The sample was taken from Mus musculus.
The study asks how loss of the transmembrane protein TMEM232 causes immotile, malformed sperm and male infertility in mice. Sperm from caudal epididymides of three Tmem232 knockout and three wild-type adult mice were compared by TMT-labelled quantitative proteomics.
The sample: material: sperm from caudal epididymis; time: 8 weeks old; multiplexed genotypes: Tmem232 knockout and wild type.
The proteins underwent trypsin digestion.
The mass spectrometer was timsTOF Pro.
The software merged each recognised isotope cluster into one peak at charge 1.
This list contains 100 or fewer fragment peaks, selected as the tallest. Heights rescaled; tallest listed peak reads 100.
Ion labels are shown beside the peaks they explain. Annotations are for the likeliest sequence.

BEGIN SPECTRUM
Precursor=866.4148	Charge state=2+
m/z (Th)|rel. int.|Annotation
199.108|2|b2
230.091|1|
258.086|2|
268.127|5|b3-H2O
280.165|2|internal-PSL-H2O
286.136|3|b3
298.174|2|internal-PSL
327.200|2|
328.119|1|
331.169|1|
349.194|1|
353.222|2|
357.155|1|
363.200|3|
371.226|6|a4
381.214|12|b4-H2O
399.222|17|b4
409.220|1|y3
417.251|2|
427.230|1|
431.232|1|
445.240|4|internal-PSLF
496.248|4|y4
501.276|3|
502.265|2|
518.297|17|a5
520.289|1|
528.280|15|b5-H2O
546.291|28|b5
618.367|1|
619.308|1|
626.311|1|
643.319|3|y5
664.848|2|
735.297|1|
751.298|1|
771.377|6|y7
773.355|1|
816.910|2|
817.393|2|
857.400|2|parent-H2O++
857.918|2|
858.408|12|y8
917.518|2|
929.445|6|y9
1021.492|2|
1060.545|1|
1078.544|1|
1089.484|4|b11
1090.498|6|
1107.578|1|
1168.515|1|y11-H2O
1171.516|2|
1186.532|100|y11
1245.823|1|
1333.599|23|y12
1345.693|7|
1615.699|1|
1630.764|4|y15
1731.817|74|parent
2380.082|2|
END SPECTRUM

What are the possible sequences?
TPSLFPC[+57.0215]ASGAFSSFR (confidence 99%)

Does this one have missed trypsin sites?
The peptide contains none.